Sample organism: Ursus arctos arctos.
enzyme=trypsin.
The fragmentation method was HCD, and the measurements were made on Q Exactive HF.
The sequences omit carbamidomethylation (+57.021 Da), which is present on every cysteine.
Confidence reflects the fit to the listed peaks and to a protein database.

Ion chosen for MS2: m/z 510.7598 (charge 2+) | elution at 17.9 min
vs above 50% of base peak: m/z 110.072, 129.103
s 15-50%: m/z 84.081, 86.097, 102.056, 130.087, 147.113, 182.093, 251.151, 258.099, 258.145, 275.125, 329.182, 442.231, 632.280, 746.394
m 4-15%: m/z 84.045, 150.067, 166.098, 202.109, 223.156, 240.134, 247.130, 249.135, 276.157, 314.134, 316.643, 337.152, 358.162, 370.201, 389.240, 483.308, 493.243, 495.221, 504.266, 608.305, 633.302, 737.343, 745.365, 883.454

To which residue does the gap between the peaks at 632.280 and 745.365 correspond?
Taking the difference yields 113.085, in agreement with leucine or isoleucine (L/I), residue mass 113.084.

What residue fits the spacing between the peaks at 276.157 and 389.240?
The distance between the peaks is 113.083, which fits the residue mass of leucine or isoleucine (L/I), 113.084.

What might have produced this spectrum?
HHLEDLEK
Match probability: 99%

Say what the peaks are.
110.072: H immonium, 129.103: y1-H2O, 84.081: K-NH3 immonium, 147.113: y1, 275.125: b2, 130.087: y1-NH3, 442.231: y7++, 86.097: L/I immonium, 746.394: y6, 632.280: b5, 251.151: internal-HL, 102.056: E immonium, 258.145: y2-H2O, 495.221: internal-HLED, 883.454: y7, 389.240: y3, 370.201: b3-H2O, 745.365: b6, 358.162: internal-LED, 276.157: y2, 223.156: internal-HL-CO, 247.130: a2, 84.045: E-H2O immonium, 316.643: b5++, 504.266: y4

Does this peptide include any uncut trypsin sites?
No missed sites.